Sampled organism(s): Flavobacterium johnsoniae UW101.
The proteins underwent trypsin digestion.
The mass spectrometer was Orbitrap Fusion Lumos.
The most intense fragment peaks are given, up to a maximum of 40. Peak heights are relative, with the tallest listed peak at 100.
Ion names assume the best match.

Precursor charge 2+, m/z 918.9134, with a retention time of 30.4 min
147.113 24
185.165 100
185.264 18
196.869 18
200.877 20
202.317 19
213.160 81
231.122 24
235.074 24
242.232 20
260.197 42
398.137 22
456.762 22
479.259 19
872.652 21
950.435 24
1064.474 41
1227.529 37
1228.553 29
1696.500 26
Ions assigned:
m/z 147.113: y(1) +K
m/z 260.197: y(2) +L
m/z 950.435: y(8)
m/z 1064.474: y(9) +N
m/z 1227.529: y(10) +Y
m/z 213.160: b(2) +LV
m/z 185.165: a(2)
m/z 235.074: int(SM[+15.9949])
m/z 398.137: int(YSM[+15.9949])
Rank 1: LVYSM[+15.9949]YNEEDTTDLK (strong)
PTMs: oxidation on M5; Calculated monoisotopic mass: 1835.8135 Da; Precursor error: -0.7 ppm; Matched intensity: 63%; Cleavages seen: 6 of 14; Protein: Uncharacterized protein (Fjoh_0601, A5FMD1); Protein's organism: Flavobacterium johnsoniae; Neutral mass: 1835.812 Da; Stretches of unproven order: L1-V2, Y3-M5, E8-D13